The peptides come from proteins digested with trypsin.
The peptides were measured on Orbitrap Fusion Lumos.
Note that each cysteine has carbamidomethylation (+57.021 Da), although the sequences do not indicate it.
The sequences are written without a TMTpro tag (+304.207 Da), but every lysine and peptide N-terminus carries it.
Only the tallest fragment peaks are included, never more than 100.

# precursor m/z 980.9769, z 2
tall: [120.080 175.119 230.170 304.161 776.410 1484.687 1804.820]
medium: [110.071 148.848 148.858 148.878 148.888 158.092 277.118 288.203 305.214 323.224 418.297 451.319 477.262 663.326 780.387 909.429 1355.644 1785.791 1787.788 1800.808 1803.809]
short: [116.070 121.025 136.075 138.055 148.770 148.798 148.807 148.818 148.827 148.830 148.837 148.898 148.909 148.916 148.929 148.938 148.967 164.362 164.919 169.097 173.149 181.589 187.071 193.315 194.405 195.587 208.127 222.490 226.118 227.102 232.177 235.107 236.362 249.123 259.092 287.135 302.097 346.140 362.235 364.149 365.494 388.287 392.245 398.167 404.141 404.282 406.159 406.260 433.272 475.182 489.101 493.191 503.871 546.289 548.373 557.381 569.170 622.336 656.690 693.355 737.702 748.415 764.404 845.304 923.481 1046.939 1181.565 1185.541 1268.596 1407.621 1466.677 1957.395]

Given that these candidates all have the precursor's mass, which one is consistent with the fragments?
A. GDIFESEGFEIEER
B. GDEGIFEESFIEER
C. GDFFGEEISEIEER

Choice B (GDEGIFEESFIEER). Matches (b and y ions) = 6 for A, 16 for B and 6 for C.

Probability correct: 99%
Fragment assignments: {"y(1) +R": 175.12, "y(2) +E": 304.16, "y(4) +IE": 546.29, "y(5) +F": 693.36, "y(6) +S": 780.39, "y(7) +E": 909.43, "y(9) +FE": 1185.54, "y(11) +GI": 1355.64, "y(12) +E": 1484.69, "b(1) +G": 362.24, "b(2) +D": 477.26, "b(4) +EG": 663.33, "b(5) +I": 776.41, "b(6) +F": 923.48, "b(8) +EE": 1181.57, "b(9) +S": 1268.60, "y(1)-NH3": 158.09, "y(2)-NH3": 287.14, "y(12)-H2O": 1466.68, "a(5)": 748.42, "internal DEG": 302.10, "internal ESF-H2O": 346.14, "internal ESF": 364.15, "internal FEE": 406.16, "internal FEES": 493.19, "immonium F": 120.08, "intact tag": 305.21}